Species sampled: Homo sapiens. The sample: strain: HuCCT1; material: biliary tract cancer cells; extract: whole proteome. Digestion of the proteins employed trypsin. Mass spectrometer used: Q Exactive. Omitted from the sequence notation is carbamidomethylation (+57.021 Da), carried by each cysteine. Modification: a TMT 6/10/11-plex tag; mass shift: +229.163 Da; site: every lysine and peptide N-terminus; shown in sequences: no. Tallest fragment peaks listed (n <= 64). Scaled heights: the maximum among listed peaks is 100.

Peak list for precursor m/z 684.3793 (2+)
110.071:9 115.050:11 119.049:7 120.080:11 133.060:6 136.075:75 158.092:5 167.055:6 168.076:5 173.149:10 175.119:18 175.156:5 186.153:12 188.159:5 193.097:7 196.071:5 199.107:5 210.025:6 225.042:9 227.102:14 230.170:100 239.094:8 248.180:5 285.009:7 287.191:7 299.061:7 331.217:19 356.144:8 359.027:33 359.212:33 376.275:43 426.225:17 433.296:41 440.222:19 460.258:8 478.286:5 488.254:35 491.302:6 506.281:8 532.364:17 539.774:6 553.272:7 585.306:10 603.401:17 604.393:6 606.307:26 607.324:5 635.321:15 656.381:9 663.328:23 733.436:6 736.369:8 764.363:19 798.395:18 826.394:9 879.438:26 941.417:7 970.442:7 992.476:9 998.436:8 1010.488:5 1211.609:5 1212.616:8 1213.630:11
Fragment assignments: {"120.080": "imm F", "230.170": "whole tag", "331.217": "a1+", "359.212": "b1+", "376.275": "y1+", "478.286": "a2+", "491.302": "y2+", "506.281": "b2+", "604.393": "y3+", "607.324": "a3+", "635.321": "b3+", "733.436": "y4+", "736.369": "a4+", "764.363": "b4+", "992.476": "b6+"}
Possible sequences:
1. EFEQ[+0.9840]IDK	0.99
Modified residues: deamidation on Q4; Calculated monoisotopic mass: 1366.7386 Da; Precursor error: +4.0 ppm; Explained intensity: 32%; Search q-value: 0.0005; From protein: Tyrosine-protein phosphatase non-receptor type 1 (PTPN1, P18031); Location: 6-12; Observed mass: 1366.744 Da